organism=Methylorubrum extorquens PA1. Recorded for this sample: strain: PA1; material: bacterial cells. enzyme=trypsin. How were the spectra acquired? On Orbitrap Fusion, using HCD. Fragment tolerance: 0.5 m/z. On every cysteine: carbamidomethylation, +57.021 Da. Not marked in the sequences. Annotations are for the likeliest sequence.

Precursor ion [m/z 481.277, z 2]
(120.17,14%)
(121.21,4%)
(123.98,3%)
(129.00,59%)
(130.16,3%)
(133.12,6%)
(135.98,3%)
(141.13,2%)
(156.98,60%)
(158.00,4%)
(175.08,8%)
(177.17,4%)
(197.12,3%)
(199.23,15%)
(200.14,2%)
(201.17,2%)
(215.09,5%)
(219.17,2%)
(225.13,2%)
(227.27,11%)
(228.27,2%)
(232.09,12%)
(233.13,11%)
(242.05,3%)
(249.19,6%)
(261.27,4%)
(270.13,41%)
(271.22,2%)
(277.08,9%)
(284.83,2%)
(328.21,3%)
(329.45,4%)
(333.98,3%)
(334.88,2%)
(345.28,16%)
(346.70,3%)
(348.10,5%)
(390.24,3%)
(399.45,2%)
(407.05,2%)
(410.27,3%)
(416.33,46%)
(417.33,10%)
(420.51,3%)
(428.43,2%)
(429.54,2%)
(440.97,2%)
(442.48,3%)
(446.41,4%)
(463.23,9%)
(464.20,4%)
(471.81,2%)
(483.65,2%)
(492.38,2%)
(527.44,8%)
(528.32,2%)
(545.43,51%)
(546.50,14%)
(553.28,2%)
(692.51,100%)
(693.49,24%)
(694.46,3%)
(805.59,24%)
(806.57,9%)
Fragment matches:
y1 +R 175.08
y2 +G 232.09
y3 +L 345.28
y4 +A 416.33
y5 +E 545.43
y6 +F 692.51
y7 +L 805.59
b1 +[Carbamyl]-L 156.98
b2 +L 270.13
y5-H2O 527.44
a1 129.00
imm(F) 120.17
y6 M+1 693.49
y7 M+1 806.57
Possible peptides:
- [Carbamyl]-LLFEALGR, 90%
PTMs: carbamylation on the N-terminus; Calculated mass: 960.5393 Da; Observed mass: 960.539 Da